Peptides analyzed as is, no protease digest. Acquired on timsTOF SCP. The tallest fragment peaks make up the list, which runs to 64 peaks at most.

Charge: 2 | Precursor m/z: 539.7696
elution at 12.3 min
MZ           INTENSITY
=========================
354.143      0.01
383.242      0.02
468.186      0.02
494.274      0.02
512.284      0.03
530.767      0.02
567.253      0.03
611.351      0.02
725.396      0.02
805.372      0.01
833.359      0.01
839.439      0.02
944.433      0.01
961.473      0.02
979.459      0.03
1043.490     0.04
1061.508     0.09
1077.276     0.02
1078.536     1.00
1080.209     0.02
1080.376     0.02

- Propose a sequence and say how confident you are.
  (-17.03)-QQNNVEHKV
How sure: high, 99%

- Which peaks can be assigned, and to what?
  precursor 1078.54; y4 512.28; b5 567.25; y7 839.44; b4 468.19; y3 383.24; y6 725.40; y5 611.35; y4-H2O 494.27; precursor-H2O++ 530.77; a7 805.37; b7 833.36; b8-NH3 944.43; b3 354.14

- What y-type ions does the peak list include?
  y3, y4, y5, y6 and y7.

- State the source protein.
  Small ribosomal subunit protein eS7 (RPS7, P62081), residues 162 to 170.